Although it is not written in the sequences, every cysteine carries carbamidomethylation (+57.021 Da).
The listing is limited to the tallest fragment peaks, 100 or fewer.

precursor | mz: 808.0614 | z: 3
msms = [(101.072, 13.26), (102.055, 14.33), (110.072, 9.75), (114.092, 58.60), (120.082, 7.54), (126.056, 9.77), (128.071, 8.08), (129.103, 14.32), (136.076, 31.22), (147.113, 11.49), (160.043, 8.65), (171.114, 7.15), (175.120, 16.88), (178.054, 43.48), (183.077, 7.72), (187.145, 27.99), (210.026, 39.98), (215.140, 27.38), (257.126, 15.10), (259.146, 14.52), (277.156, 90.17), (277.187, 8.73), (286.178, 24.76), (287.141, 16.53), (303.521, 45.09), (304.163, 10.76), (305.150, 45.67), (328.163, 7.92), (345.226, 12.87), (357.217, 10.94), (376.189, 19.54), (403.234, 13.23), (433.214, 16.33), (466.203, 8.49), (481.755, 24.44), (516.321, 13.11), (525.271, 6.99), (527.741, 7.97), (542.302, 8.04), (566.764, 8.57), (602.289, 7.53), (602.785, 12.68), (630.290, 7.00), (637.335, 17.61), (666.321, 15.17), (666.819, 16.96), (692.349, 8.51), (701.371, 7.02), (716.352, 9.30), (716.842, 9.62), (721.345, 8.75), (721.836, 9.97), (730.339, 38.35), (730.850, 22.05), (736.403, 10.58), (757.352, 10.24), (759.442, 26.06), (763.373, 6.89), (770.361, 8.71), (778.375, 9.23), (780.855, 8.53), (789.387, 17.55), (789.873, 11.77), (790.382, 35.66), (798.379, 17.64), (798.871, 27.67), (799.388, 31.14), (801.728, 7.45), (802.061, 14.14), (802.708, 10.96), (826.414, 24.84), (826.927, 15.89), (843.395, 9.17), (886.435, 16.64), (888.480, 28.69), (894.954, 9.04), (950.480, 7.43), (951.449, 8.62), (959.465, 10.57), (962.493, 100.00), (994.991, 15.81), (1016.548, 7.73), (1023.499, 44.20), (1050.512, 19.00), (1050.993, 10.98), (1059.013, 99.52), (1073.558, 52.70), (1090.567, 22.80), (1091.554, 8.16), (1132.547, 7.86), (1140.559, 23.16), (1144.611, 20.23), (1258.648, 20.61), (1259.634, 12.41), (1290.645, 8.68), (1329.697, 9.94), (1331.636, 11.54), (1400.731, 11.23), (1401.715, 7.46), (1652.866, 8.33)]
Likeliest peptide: [+43.0058]-VYAGAEHPHQAQQPEVYELRG
Assignment confidence: leaning
Precursor neutral mass: 2421.162 Da
Ions assigned:
m/z 962.493: y8
m/z 1059.013: y19(2+)
m/z 1023.499: y18(2+)
m/z 136.076: imm(Y)
m/z 826.414: y14(2+)
m/z 481.755: y8(2+)
m/z 1140.559: y20(2+)
m/z 1090.567: y9
m/z 730.850: b13(2+)
m/z 1050.512: y19-NH3(2+)
m/z 637.335: y5
m/z 666.819: b12(2+)
m/z 886.435: y15-NH3(2+)
m/z 994.991: y17(2+)
m/z 102.055: imm(E)
m/z 802.061: prec-H2O(3+)
m/z 101.072: imm(Q)
m/z 345.226: y3
m/z 602.785: b11(2+)
m/z 736.403: y6
m/z 959.465: y16(2+)
m/z 721.836: b13-H2O(2+)
m/z 110.072: imm(H)
m/z 894.954: y15(2+)
m/z 770.361: b14-H2O(2+)
m/z 328.163: QAQ internal
m/z 950.480: y16-H2O(2+)

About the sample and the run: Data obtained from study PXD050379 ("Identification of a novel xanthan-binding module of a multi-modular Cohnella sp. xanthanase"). The sample under study is from Cohnella sp. Sample details: strain: 56 VKM B-36720; genome: JAZDQE000000000; material: culture supernatant (secretome); extract: in-gel tryptic digest. The protein sample was treated with trypsin for digestion. Instrument: Q Exactive HF, HCD.